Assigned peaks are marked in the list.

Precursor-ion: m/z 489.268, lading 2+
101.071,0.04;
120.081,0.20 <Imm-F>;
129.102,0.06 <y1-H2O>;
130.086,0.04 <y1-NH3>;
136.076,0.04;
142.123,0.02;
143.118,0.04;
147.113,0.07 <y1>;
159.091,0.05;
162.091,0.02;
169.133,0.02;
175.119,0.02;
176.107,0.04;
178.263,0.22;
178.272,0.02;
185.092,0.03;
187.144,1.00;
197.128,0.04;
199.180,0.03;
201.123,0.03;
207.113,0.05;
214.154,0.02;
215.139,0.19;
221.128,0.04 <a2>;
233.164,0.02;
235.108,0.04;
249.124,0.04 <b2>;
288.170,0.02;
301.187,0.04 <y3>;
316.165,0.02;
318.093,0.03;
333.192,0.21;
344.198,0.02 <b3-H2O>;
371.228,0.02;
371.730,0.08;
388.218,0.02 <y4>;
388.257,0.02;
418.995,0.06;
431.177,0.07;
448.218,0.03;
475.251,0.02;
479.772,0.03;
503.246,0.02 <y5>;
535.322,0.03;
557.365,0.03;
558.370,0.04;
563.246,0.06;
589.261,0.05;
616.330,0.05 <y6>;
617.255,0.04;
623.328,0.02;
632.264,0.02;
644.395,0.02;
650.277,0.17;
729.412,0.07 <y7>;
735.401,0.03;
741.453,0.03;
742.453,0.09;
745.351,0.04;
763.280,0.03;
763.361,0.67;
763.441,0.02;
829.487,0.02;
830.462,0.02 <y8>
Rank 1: FTILDSPGK
Chance of being right: 0.90
Explained intensity: 15% | Protein: UDP-glucose ceramide glucosyltransferase-like 1 (UGGT1, A0A096N0Q5) | Measured neutral mass: 976.521 Da
Probably co-isolated: TILSDDWK, charge 2, m/z 489.25; its peaks: 215.139 [b2], 333.192 [y2], 448.218 [y3], 563.246 [y4], 650.277 [y5], 763.361 [y6]

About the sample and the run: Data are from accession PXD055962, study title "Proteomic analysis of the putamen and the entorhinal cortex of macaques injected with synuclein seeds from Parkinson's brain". Digestion enzyme: trypsin. Acquisition: HCD on Orbitrap Fusion Lumos.